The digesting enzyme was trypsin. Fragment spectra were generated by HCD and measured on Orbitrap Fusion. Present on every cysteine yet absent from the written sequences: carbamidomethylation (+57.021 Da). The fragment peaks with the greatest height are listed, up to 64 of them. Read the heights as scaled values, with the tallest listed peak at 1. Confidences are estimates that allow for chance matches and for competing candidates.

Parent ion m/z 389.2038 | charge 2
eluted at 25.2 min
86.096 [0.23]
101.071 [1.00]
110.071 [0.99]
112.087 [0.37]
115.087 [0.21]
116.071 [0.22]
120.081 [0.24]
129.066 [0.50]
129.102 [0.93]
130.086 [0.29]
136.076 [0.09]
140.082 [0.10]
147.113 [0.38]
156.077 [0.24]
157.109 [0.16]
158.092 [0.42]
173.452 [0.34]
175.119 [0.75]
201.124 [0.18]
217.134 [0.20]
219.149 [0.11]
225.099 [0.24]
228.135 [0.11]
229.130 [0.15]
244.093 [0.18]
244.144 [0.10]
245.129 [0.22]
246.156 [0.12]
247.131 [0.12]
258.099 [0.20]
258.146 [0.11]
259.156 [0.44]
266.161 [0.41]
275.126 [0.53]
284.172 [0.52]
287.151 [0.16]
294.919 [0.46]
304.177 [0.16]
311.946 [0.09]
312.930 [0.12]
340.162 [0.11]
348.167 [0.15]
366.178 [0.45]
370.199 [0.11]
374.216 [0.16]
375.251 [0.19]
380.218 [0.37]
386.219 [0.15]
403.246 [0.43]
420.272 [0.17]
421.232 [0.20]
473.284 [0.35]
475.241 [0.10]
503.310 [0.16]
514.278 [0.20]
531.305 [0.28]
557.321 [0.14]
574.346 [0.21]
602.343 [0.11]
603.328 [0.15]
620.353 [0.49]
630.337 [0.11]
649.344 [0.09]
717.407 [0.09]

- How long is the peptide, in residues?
  A total of 7 residues.

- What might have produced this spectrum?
  GADLHHK
Posterior probability: 95%

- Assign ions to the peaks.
  L/I immonium (86.096), a2 (101.071), H immonium (110.071), b2 (129.066), y1-H2O (129.102), y1-NH3 (130.086), y1 (147.113), b3 (244.093), y2-H2O (266.161), y2 (284.172), int(DLH) (366.178), y3 (421.232), y5 (649.344)

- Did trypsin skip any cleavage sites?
  Count: 0.

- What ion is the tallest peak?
  The ion a2 gives the peak at m/z 101.071; it corresponds to the first 2 residues (GA), charge 1+, minus CO.

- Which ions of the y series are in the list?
  y1, y2, y3 and y5.